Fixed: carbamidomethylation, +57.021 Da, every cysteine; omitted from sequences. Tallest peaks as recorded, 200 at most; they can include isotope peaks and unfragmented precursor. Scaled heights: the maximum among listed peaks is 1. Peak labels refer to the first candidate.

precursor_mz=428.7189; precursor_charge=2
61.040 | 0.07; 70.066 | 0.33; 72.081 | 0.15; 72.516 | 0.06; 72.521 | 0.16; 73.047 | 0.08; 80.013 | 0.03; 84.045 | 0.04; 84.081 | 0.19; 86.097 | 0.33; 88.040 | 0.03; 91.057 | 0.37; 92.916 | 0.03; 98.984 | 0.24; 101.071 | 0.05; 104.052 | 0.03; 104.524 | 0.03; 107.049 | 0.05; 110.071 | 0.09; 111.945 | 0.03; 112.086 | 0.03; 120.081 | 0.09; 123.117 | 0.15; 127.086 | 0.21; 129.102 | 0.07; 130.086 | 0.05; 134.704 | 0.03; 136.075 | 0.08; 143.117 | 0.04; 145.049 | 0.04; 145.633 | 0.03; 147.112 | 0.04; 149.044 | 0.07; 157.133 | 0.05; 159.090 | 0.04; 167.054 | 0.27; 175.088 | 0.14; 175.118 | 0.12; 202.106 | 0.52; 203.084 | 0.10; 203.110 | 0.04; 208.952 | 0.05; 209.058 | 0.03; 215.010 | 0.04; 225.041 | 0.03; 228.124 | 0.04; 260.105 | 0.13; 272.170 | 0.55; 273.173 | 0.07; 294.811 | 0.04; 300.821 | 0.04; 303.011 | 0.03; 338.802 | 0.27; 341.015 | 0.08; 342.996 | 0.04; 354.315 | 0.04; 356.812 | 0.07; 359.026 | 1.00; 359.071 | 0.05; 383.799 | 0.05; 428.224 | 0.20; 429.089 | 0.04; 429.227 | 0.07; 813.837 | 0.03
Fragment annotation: y1 +R 175.118; y2 +P 272.170; b2 +AM 203.084; b3 +G 260.105; a2 175.088; imm. P 70.066; imm. L/I 86.097; imm. D 88.040; imm. M 104.052; imm. R-NH3 112.086; y2 M+1 273.173
Best candidate: AMGLPDPR
Reliability: strong, 90%
Elemental formula: C36H61N11O11S | Calculated monoisotopic mass: 855.4273 Da | Precursor error: -4.7 ppm | Source protein: Glycerol-3-phosphate acyltransferase (plsY, A0A0K2GFR7) | Residues: 29-36 | Species: Nitrospira moscoviensis | Order not fixed by the main ion series: A1-M2, L4-D6

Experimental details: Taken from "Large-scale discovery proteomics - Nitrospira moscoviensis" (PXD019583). The sample analysed here came from Nitrospira moscoviensis. Experimental condition: run type: fraction series; strain: M-1; genome: NZ_CP011801.1; material: cells; medium: NOB mineral salts medium with nitrite; setting: membrane bioreactor, steady state; extract: soluble protein fraction, high pH reversed-phase fractionated; fraction: high pH fraction 8. Digestion protease: trypsin. Data acquired on Q Exactive.